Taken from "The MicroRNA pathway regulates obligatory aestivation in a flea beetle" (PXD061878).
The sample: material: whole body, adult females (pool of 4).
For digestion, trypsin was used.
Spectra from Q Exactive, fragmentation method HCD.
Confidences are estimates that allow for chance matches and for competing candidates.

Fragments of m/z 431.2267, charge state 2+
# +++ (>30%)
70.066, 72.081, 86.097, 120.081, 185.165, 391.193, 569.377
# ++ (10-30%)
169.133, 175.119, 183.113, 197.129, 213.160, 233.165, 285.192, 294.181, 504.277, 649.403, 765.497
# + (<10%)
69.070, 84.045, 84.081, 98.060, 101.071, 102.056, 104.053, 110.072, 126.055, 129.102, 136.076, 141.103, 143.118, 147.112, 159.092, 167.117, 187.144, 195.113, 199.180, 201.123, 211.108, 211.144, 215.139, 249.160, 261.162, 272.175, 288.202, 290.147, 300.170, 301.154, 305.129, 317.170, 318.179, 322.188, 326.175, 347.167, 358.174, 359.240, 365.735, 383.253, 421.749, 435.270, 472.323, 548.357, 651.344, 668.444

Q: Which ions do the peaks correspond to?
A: imm(V) at 72.081 | a1 at 84.045 | imm(L/I) at 86.097 | imm(Q) at 101.071 | imm(F) at 120.081 | y1 at 175.119 | a2 at 183.113 | int(IT-CO) at 187.144 | int(IT-H2O) at 197.129 | b2 at 211.108 | int(IT) at 215.139 | int(FI-CO) at 233.165 | int(FI) at 261.162 | y2 at 290.147 | y5-H2O^2+ at 317.170 | y5^2+ at 326.175 | b3 at 358.174 | y3 at 391.193 | y4 at 504.277 | y5 at 651.344

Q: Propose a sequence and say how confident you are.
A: (pyro)-QVFITDR
Match confidence: fairly high, 95%

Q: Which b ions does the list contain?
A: b2 and b3.

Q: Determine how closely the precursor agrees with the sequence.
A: Error in ppm: -0.4 (calculated m/z 431.2269).

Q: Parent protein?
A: Luciferin 4-monooxygenase (PSYICH_LOCUS9626, A0A9P0GF39), residues 469 to 475.

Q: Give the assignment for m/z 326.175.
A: The peak at m/z 326.175 belongs to y5^2+, i.e. the last 5 residues (FITDR), charge 2+.